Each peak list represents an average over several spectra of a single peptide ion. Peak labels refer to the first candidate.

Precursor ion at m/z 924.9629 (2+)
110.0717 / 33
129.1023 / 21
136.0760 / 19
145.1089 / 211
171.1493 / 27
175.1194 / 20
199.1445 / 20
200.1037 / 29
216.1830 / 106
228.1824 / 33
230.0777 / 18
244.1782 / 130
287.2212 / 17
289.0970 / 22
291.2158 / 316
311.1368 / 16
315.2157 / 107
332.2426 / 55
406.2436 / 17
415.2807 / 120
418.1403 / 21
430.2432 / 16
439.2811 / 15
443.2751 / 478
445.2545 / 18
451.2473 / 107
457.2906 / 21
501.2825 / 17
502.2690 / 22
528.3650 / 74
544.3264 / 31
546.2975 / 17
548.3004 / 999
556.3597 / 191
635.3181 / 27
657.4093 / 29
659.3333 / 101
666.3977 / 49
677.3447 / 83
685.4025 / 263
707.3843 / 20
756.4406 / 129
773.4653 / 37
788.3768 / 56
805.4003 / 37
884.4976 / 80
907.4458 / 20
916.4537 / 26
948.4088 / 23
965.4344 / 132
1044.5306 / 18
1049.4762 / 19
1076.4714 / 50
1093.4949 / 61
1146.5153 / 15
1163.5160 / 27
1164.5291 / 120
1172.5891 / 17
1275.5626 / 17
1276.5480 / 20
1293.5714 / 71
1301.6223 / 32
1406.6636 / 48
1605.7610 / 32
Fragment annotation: {"548.3004": "y_3", "443.2751": "b_3", "291.2158": "y_1", "685.4025": "b_5", "145.1089": "whole tag", "556.3597": "b_4", "965.4344": "y_6", "244.1782": "b_1", "756.4406": "b_6", "1164.5291": "y_8", "415.2807": "a_3", "451.2473": "y_2", "315.2157": "b_2", "216.1830": "a_1", "659.3333": "y_4-H2O", "677.3447": "y_4", "884.4976": "b_7", "528.3650": "a_4", "1293.5714": "y_9", "1093.4949": "y_7", "788.3768": "y_5-NH3", "1076.4714": "y_7-NH3", "1406.6636": "y_10", "805.4003": "y_5", "1605.7610": "y_12", "1301.6223": "b_10", "200.1037": "AQ internal", "657.4093": "a_5", "916.4537": "precursor-NH3^2", "948.4088": "y_6-NH3", "289.0970": "QC(+57.02) internal", "418.1403": "C(+57.02)QE internal", "1276.5480": "y_9-NH3", "1044.5306": "b_8", "1172.5891": "b_9", "1275.5626": "y_9-H2O", "287.2212": "a_2", "1146.5153": "y_8-H2O"}
Top candidate: (+144.10)-VAQLEAQC(+57.02)QEPC(+57.02)K(+144.10) 0.99
Calculated mass: 1847.9113 Da | Order not fixed by the main ion series: none

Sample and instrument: Organism of origin: Plasmodium falciparum. Peptide fragmentation: HCD.